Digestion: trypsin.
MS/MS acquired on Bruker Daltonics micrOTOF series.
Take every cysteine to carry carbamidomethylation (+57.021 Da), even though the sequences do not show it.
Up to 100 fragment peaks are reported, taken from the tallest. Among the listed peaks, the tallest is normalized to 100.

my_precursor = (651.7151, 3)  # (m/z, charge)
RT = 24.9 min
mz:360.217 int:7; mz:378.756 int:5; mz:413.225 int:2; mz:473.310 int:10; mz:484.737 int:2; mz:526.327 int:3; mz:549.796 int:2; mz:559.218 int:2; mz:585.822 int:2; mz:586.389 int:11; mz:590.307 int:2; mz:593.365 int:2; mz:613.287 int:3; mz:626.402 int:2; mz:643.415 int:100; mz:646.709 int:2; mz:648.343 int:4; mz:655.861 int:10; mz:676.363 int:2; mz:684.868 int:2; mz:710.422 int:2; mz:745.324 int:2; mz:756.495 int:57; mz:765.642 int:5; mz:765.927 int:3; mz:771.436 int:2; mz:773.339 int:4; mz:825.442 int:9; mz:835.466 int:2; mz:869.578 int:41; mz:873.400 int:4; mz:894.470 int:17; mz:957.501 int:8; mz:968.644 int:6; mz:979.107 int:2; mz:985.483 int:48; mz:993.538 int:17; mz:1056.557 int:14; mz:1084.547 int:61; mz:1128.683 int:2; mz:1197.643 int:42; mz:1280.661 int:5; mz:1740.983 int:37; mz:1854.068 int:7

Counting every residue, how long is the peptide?
18 residues long.

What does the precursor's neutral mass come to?
1952.123 Da, found by subtracting 1.00728 from the m/z and multiplying the difference by 3.

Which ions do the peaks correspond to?
b8++ = 413.225, y4 = 473.310, b9-NH3++ = 484.737, b5 = 526.327, b7 = 710.422, y14++ = 771.436, b8 = 825.442, y15++ = 835.466, y9 = 968.644, b9 = 985.483, y10 = 1128.683, y16 = 1740.983, y17 = 1854.068

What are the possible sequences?
VLAKNPSDCLLLGVLNVK
Posterior probability: 99%

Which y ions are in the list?
y4, y9, y10, y14, y15, y16 and y17.

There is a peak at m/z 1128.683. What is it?
The peak at m/z 1128.683 comes from y10, that is, the last 10 residues (CLLLGVLNVK), charge 1+.

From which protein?
Elicitin (P43SY_003512, A0AAD5L9D0, Pythium insidiosum), residues 79 to 96.